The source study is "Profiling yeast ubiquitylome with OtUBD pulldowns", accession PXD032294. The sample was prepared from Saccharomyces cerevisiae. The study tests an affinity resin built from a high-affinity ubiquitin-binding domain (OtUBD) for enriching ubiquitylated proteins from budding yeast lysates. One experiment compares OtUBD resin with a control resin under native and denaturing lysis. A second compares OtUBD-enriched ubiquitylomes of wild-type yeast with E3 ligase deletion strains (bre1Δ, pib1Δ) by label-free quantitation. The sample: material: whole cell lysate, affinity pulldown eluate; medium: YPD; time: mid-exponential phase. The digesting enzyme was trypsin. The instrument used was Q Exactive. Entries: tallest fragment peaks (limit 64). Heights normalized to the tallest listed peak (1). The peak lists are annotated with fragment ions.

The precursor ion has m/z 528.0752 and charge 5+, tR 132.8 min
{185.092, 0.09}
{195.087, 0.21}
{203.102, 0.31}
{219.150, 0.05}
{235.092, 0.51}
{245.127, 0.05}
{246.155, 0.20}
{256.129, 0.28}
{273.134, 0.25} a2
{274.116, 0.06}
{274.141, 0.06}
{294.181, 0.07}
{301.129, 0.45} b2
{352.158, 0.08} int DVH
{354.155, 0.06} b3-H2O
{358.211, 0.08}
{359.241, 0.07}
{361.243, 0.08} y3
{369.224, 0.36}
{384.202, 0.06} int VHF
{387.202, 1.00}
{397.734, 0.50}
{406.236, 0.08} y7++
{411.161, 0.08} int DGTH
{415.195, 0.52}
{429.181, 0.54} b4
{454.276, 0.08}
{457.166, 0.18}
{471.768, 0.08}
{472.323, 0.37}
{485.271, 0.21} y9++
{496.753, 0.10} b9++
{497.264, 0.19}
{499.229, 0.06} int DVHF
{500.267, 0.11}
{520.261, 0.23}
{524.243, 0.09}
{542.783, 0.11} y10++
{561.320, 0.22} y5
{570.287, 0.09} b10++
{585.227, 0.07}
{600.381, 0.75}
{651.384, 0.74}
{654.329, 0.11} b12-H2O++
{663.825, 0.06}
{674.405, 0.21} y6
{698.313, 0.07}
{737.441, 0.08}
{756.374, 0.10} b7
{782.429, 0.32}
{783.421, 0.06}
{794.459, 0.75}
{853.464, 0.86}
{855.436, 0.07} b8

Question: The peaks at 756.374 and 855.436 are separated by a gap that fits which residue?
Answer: The residue matching the gap of 99.062 is valine (V), residue mass 99.068.

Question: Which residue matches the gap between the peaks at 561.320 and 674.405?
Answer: The observed gap, 113.085, agrees with the residue mass of leucine or isoleucine (L/I), 113.084.

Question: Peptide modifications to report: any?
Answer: No, none.

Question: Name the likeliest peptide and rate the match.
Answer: HYAGVLDVHFVSNIDGTHIAETLK - 0.99